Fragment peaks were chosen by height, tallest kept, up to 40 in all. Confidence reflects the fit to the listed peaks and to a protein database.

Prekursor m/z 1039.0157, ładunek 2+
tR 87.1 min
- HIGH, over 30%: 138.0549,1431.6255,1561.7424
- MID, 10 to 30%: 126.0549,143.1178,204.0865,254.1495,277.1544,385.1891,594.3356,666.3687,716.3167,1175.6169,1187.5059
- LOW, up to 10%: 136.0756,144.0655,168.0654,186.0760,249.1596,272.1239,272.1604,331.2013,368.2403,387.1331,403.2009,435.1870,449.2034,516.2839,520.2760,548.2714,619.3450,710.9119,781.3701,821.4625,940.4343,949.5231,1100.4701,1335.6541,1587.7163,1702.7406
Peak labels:
- 143.1178: a1
- 254.1495: b2-H2O
- 272.1604: b2
- 385.1891: b3-H2O
- 387.1331: internal PEC(+57.02)
- 403.2009: b3
- 516.2839: b4
- 594.3356: y5
- 781.3701: y15^2+
- 821.4625: y8
- 949.5231: y10
- 1175.6169: y12
- 1335.6541: y13
- 1561.7424: y15
Matches: {"(+57.02)-LTMLPEC(+57.02)PEGAGGLPPPQR": 0.35}
Observed mass: 2076.017 Da

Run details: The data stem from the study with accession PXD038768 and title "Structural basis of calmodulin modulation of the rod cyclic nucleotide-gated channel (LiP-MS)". Sample source (organism): Bos taurus. The sample: material: rod outer segment membranes. Digestion protease: trypsin. Instrument used: Orbitrap Exploris 480. Fragmentation used: HCD.